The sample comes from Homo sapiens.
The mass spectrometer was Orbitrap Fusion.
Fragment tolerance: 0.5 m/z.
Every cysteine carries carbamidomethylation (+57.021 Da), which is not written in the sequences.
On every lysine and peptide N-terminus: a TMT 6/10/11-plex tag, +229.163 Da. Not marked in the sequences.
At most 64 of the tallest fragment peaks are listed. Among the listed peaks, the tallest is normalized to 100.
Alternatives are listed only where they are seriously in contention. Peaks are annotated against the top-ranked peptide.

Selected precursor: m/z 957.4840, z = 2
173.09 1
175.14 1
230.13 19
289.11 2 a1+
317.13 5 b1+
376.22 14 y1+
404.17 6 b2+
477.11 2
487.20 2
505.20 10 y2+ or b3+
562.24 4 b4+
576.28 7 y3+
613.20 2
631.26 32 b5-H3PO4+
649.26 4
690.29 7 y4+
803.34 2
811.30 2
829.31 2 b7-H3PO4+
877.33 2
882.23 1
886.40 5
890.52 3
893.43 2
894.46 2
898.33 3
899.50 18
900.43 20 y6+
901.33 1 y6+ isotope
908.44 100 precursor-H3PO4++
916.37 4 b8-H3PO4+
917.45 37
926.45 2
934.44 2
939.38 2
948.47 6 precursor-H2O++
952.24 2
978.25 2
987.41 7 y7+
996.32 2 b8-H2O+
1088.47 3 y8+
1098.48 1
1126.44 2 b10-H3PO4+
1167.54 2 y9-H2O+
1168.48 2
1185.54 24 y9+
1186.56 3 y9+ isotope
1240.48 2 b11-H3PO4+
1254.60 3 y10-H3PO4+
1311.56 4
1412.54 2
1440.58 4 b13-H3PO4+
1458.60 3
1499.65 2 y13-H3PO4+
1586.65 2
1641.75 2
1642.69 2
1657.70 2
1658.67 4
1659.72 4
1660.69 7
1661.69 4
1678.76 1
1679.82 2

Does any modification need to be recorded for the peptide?
Yes, list phosphorylation on S5.

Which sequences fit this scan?
SSTGS[Phospho]PTSPLNAEK - fairly high; alternatively SSTGSPT[Phospho]SPLNAEK - very low
The doubt is over which residue is modified.

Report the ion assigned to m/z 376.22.
Assignment for m/z 376.22: y1+, i.e. the last residue (K), charge 1+.

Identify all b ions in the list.
b1, b2 and b4.

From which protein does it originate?
Myosin light chain kinase, smooth muscle (MYLK, Q15746), residues 1772 to 1785.

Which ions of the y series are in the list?
y1, y3, y4, y6, y7, y8 and y9.